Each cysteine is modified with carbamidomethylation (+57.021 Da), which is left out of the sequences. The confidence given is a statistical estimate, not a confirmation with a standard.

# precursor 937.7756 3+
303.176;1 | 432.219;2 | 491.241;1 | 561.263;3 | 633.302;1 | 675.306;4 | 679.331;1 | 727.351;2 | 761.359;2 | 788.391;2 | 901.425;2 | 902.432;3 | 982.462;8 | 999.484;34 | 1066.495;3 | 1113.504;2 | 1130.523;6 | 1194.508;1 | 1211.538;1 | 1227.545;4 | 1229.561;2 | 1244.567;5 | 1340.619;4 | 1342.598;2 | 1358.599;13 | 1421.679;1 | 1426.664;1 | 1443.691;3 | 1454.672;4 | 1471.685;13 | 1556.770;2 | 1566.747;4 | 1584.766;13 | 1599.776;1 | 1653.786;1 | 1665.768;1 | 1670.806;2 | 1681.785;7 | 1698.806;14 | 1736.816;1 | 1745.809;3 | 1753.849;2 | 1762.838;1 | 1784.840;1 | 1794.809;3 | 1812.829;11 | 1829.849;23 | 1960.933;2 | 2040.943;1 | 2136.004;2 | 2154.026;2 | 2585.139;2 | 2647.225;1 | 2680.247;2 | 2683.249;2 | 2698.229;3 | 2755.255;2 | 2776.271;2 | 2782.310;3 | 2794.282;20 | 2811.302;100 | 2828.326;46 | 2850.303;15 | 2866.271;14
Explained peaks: 303.176 [y(2) +QR]; 432.219 [y(3) +E]; 561.263 [y(4) +E]; 675.306 [y(5) +N]; 788.391 [y(6) +L]; 902.432 [y(7) +N]; 999.484 [y(8) +P]; 1130.523 [y(9) +M]; 1227.545 [y(10) +N(-17.03)]; 1340.619 [y(11) +L]; 727.351 [y(12)++ +I]; 1745.809 [y(14) +YE]; 982.462 [y(16)++ +AF]; 1211.538 [y(20)++]; 633.302 [b(5)]; 761.359 [b(6) +Q]; 1066.495 [b(9) +SAF]; 1229.561 [b(10) +Y]; 1358.599 [b(11) +E]; 1471.685 [b(12) +I]; 1584.766 [b(13) +L]; 1681.785 [b(14) +N(-17.03)]; 1812.829 [b(15) +M]; 491.241 [y(8)-H2O++]; 1113.504 [y(9)-NH3]; 2647.225 [y(22)-NH3]; 901.425 [b(8)-H2O]; 1454.672 [b(12)-NH3]; 1566.747 [b(13)-H2O]; 1794.809 [b(15)-H2O]; 1443.691 [a(12)]; 1556.770 [a(13)]; 1653.786 [a(14)]; 1784.840 [a(15)]; 2811.302 [precursor]
Proposed sequence: FNKDQQSAFYEILN(-17.03)MPNLNEEQR, fair
Observed mass: 2810.305 Da

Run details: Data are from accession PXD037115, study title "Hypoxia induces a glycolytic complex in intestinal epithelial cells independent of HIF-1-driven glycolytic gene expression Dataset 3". The sample is from Homo sapiens. Experimental condition: strain: Caco-2; material: cells. Proteins were cut into peptides with trypsin. The mass spectrometer used for acquisition was Q Exactive. The peak lists were processed by MaxQuant, which moves fragments of known charge to their 1+ m/z.